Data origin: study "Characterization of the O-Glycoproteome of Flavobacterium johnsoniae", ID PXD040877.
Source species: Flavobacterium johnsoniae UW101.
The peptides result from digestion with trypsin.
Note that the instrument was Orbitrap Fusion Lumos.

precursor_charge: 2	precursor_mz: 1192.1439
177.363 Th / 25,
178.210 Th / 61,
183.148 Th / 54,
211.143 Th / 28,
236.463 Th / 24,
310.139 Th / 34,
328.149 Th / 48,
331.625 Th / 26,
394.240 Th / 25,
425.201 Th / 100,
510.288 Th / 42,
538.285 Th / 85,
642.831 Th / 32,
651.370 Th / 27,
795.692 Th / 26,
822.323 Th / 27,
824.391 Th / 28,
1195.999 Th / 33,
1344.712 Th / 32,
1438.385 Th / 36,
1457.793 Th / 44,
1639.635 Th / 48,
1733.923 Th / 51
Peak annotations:
- y11, 1344.712
- y12, 1457.793
- b3, 328.149
- b4, 425.201
- b5, 538.285
- b6, 651.370
- b3-H2O, 310.139
- a5, 510.288
Rank 1: [Delta:H(2)C(2)]-VSDPIIFGAIVEVYFADVFKK
Probability: 40%
Next best: anything else (confidence 60%)
Measured neutral mass: 2382.273 Da